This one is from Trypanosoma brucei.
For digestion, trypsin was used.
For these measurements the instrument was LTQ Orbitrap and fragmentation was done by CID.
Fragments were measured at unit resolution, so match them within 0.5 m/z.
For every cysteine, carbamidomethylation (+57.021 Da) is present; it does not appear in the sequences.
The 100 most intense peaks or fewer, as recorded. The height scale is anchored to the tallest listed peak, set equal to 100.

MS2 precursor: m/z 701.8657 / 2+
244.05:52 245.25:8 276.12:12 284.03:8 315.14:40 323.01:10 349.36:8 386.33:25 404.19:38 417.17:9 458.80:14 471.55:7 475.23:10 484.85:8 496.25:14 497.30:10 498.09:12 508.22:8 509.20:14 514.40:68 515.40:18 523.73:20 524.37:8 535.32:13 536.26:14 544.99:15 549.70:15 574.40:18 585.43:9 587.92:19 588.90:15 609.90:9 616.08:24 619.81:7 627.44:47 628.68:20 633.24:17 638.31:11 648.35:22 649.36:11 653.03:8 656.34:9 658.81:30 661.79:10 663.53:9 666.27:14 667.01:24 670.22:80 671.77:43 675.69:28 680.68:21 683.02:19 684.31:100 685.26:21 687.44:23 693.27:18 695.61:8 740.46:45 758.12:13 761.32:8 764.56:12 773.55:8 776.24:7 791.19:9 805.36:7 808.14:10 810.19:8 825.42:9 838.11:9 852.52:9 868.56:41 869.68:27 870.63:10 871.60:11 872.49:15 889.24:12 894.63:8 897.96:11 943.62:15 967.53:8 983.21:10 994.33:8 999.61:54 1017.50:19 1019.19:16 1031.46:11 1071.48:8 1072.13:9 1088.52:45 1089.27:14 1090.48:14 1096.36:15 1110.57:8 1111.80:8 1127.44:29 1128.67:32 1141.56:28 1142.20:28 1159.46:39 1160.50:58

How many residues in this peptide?
It contains 12 residues.

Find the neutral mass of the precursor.
It comes to 1401.717 Da, via (m/z − 1.00728) × 2.

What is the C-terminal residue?
K (lysine).

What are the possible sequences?
* M(ox)QQMQLLQAAPK: 0.99

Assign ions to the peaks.
mz,ion
244.05,y2
276.12,b2
315.14,y3
386.33,y4
404.19,b3
496.25,y5-H2O
514.40,y5
515.40,y5 iso1
535.32,b4
627.44,y6
740.46,y7
776.24,b6
868.56,y8
869.68,y8 iso1
872.49,b7-NH3
999.61,y9
1017.50,b8
1071.48,b9-NH3
1088.52,b9
1110.57,y10-NH3
1127.44,y10
1141.56,b10-H2O
1159.46,b10

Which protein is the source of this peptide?
Eukaryotic translation initiation factor 3 subunit A (Tb07.2F2.320, Q57VK2), residues 384 to 395.

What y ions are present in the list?
y2, y3, y4, y5, y6, y7, y8, y9 and y10.

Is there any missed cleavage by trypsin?
The peptide contains none.